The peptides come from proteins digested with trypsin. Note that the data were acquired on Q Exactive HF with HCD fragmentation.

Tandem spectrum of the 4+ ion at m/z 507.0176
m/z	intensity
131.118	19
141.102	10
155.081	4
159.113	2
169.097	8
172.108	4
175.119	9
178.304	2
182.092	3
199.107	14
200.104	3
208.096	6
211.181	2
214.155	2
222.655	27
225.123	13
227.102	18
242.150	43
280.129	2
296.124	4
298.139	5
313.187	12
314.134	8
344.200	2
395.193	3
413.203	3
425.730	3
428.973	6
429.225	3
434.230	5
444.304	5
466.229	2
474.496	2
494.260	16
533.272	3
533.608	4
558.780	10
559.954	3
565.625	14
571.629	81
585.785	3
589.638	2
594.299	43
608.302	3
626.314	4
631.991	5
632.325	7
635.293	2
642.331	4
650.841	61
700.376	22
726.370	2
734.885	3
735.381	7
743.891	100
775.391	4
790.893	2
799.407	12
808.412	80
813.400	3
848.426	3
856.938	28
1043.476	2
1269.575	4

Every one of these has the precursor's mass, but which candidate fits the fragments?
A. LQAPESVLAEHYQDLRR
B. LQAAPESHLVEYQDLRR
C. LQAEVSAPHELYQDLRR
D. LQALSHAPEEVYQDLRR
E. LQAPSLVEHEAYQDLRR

A, which is LQAPESVLAEHYQDLRR.

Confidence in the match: high, 99%
Fragment ions:
743.891 y12++
571.629 y14+++
808.412 y13++
650.841 y10++
594.299 y9++
242.150 b2
856.938 y14++
222.655 y3++
700.376 y11++
227.102 PE internal
494.260 y7++
199.107 PE-CO internal
225.123 b2-NH3
799.407 y13-H2O++
313.187 b3
558.780 y8++
141.102 AP-CO internal
175.119 y1
169.097 AP internal
314.134 PES internal
735.381 y12-NH3++
428.973 y14++++
434.230 y10+++
444.304 y3
298.139 APE internal
296.124 PES-H2O internal
172.108 QA-CO internal
626.314 b6
642.331 y10-NH3++
734.885 y12-H2O++
429.225 y14++++ isotope
608.302 b6-H2O
848.426 y14-NH3++
413.203 PESV internal
585.785 y9-NH3++
425.730 y6++
200.104 QA internal
280.129 APE-H2O internal
344.200 y5++
214.155 a2